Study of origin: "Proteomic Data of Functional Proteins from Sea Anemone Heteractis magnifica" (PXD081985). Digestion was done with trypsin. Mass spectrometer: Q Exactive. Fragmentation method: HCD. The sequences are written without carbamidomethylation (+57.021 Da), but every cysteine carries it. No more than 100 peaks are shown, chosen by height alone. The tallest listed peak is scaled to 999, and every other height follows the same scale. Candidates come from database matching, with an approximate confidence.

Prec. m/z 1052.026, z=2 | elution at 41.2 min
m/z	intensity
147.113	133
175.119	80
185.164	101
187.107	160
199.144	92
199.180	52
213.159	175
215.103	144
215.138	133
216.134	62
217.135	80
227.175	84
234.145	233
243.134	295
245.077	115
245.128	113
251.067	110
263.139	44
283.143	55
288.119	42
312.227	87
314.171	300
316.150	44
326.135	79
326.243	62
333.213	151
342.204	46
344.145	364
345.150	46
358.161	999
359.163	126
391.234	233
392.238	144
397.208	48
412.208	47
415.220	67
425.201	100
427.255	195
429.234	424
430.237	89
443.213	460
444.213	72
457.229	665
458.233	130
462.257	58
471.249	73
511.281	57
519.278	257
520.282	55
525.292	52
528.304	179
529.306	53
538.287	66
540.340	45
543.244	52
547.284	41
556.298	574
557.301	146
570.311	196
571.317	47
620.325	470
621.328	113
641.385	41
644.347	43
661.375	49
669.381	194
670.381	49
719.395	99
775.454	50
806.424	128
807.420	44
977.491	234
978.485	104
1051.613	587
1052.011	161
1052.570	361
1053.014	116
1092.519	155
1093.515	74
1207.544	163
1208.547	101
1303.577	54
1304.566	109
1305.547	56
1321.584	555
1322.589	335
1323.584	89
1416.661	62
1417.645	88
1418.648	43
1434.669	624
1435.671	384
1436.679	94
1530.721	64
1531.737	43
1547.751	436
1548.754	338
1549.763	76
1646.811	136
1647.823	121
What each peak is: 147.113 y1, 185.164 internal-VI-CO, 187.107 internal-SV, 199.144 internal-VV, 199.180 internal-II-CO, 213.159 internal-VI, 215.103 internal-DV, 215.138 a2, 216.134 y2-H2O, 227.175 internal-II, 234.145 y2, 243.134 b2, 245.077 internal-ED, 288.119 internal-TGE, 312.227 internal-VVI, 314.171 internal-DVV, 316.150 internal-EVS, 326.135 internal-EDV-H2O, 326.243 internal-VII, 333.213 y3, 344.145 internal-EDV, 345.150 internal-EDV isotope, 358.161 b3, 359.163 b3 isotope, 427.255 internal-DVVI, 429.234 a4, 430.237 a4 isotope, 443.213 internal-EDVV, 444.213 internal-EDVV isotope, 457.229 b4, 458.233 b4 isotope, 462.257 y4, 519.278 y5, 520.282 y5 isotope, 528.304 a5, 529.306 a5 isotope, 538.287 b5-H2O, 556.298 b5, 557.301 b5 isotope, 620.325 y6, 621.328 y6 isotope, 641.385 a6, 669.381 b6, 670.381 b6 isotope, 719.395 y7, 806.424 y8, 807.420 y8 isotope, 977.491 y10, 1092.519 y11, 1093.515 y11 isotope, 1207.544 y12, 1208.547 y12 isotope, 1303.577 y13-H2O, 1304.566 y13-NH3, 1321.584 y13, 1322.589 y13 isotope, 1323.584 y13 2nd isotope, 1416.661 y14-H2O, 1417.645 y14-NH3, 1418.648 y14-NH3 isotope, 1434.669 y14, 1435.671 y14 isotope, 1436.679 y14 2nd isotope, 1530.721 y15-NH3, 1531.737 y15-NH3 isotope, 1547.751 y15, 1548.754 y15 isotope, 1549.763 y15 2nd isotope, 1646.811 y16, 1647.823 y16 isotope
Likeliest peptide: IEDVVIINDDGNSVTGEVSK 99%
Modifications: none
Molecular formula: C88H147N23O36
Theoretical neutral mass: 2102.0379 Da
Cleavages seen: 17 of 19